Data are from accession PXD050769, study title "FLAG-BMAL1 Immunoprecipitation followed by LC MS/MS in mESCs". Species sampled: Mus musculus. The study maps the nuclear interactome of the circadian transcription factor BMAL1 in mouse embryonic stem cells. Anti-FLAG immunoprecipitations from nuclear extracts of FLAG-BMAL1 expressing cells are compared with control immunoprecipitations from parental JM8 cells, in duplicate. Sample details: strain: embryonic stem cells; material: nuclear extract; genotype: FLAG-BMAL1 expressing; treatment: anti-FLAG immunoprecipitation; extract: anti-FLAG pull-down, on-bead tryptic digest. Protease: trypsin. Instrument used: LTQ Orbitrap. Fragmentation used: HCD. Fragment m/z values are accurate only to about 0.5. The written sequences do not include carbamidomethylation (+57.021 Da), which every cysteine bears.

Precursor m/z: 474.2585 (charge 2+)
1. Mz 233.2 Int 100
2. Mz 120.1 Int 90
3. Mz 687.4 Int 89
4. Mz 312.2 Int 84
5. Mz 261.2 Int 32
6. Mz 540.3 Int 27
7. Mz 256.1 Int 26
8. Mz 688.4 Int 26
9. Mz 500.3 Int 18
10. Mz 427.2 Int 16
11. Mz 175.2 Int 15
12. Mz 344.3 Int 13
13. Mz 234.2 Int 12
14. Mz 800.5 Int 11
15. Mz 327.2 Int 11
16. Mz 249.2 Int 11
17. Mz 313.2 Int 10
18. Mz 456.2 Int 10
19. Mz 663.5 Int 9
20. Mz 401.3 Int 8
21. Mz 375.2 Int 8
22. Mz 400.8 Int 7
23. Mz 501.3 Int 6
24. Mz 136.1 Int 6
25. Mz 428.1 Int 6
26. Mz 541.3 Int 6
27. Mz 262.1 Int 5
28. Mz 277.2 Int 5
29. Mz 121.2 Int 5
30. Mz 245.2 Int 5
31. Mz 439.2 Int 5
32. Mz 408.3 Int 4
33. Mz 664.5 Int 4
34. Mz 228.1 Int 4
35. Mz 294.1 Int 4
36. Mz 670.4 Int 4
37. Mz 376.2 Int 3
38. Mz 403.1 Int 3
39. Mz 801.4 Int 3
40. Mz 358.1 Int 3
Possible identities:
* FLFLDHR (99%)
Modified residues: none | Chemical formula: C46H66N12O10 | Cleavages seen: 6 of 6 | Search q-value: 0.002 | Stretches of unproven order: none
Fragment assignments: 175.2 [y1]; 312.2 [y2]; 427.2 [y3]; 540.3 [y4]; 687.4 [y5]; 344.3 [y5²⁺]; 800.5 [y6]; 400.8 [y6²⁺]; 261.2 [b2]; 408.3 [b3]; 670.4 [y5-NH3]; 233.2 [a2]; 428.1 [y3 M+1]; 541.3 [y4 M+1]; 688.4 [y5 M+1]; 801.4 [y6 M+1]